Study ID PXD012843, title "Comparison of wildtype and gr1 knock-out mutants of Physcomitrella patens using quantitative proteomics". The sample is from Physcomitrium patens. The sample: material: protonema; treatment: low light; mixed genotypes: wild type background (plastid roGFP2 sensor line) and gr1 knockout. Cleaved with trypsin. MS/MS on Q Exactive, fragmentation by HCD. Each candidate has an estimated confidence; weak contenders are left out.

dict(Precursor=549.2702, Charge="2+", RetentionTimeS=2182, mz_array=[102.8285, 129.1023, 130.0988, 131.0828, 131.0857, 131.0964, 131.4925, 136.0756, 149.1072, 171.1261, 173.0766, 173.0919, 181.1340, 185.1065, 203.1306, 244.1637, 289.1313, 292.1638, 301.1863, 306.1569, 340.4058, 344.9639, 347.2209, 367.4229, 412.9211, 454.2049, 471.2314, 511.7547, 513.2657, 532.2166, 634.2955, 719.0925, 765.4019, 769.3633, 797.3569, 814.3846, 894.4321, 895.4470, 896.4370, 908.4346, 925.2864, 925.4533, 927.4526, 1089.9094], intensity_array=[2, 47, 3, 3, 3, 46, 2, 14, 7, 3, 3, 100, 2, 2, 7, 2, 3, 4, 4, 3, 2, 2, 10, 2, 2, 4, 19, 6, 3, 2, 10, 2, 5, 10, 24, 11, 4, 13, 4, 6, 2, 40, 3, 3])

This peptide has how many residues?
9 residues in total.

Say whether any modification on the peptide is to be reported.
None.

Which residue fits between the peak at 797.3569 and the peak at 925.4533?
The interval measures 128.0964 and matches lysine (K), residue mass 128.0950.

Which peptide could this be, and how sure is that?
{"RAQDYYKPG": "secure"}

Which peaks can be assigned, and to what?
173.0919  y(2)
925.4533  b(7)
797.3569  b(6)
471.2314  b(4)
136.0756  imm(Y)
634.2955  b(5)
769.3633  a(6)
511.7547  b(8)++
908.4346  b(7)-NH3
454.2049  b(4)-NH3
301.1863  y(3)
292.1638  internal YK

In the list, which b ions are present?
b4, b5, b6, b7 and b8.